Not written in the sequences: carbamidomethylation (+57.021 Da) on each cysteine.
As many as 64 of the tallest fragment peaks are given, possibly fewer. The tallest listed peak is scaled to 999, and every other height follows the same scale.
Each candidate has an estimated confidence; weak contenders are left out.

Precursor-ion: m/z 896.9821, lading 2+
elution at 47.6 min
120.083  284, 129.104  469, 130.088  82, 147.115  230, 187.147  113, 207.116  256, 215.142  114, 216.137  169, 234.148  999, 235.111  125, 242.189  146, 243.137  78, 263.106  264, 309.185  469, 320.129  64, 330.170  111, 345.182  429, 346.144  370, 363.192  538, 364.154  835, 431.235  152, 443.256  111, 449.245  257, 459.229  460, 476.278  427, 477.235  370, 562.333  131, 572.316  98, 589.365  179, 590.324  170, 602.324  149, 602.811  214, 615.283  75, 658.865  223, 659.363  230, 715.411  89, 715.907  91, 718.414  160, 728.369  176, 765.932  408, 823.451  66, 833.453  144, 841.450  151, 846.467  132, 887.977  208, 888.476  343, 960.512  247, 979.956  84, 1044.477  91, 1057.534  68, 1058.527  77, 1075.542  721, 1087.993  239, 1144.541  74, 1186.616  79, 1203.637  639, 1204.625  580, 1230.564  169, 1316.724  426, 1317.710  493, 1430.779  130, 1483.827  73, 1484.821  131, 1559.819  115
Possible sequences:
1. FDTILKDNGAEIIESK	firm, 99%
PTMs: none
Chemical formula: C79H129N19O28
Calculated mass: 1791.9254 Da
Error: +13.5 ppm
Bonds covered: 12 of 15
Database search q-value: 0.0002
Source protein: Small ribosomal subunit protein bS6 (rpsF, A0AAW9K7K6)
Order not fixed by the main ion series: K6-D7, G9-E11
Identified fragments:
120.08	imm(F)
129.10	y1-H2O
130.09	y1-NH3
147.12	y1
187.15	TI-CO internal
215.14	TI internal
216.14	y2-H2O
234.15	y2
235.11	a2
242.19	LK internal
243.14	EI internal
263.11	b2
330.17	DTI internal
345.18	y3-H2O
346.14	b3-H2O
363.19	y3
364.15	b3
443.26	DTIL internal
449.25	a4
459.23	b4-H2O
476.28	y4
477.24	b4
562.33	a5
572.32	b5-H2O
589.37	y5
590.32	b5
602.32	y11 2+
658.87	y12 2+
659.36	y12 2+ isotope
715.41	y13 2+
715.91	y13 2+ isotope
765.93	y14 2+
823.45	y15 2+
833.45	b7
846.47	y8
887.98	parent-H2O 2+
888.48	parent-NH3 2+
960.51	y9
1058.53	b10-NH3
1186.62	y11-NH3
1203.64	y11
1316.72	y12
1430.78	b13
1559.82	b14

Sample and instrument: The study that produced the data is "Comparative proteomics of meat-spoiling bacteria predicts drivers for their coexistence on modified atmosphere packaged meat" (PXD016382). Sample conditions: material: bacterial cells; medium: meat simulation medium; time: exponential growth phase. The protease used was trypsin. Instrument: Q Exactive HF-X (fragmentation by HCD).